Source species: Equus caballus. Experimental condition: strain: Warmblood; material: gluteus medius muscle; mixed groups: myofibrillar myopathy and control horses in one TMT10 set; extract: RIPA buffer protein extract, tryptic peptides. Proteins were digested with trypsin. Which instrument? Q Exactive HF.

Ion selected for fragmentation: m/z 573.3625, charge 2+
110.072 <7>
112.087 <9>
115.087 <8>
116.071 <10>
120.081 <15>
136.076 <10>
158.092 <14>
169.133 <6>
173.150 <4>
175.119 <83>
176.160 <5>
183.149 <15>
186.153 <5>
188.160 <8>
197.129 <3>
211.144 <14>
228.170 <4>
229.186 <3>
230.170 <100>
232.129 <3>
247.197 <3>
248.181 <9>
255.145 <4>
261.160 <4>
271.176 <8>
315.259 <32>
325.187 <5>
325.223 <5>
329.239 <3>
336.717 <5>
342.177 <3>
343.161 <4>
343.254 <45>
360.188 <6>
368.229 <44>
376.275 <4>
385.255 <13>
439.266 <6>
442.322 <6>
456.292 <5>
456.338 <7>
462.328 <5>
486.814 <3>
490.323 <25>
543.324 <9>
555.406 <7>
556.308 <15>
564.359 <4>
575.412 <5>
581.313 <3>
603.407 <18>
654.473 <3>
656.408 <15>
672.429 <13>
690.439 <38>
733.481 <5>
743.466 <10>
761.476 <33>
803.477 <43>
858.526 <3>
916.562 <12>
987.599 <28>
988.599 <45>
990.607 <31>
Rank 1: (tmt)-LLFASPLR [moderate, 70%]; or something else [very weak, 30%]
Explained peaks: cleaved tag (230.17), y1+ (175.12), b1+ (343.25), y3-NH3+ (368.23), y7+ (803.48), b5+ (761.48), a1+ (315.26), b3+ (603.41), immonium F (120.08), internal PL-CO (183.15), internal PL (211.14), y1-NH3+ (158.09), y3+ (385.26), b5-H2O+ (743.47), immonium R-NH3 (112.09), y5+ (543.32), y2-NH3+ (271.18), b2+ (456.34), a5+ (733.48), a3+ (575.41), internal LF (261.16), parent-H2O++ (564.36), b6+ (858.53)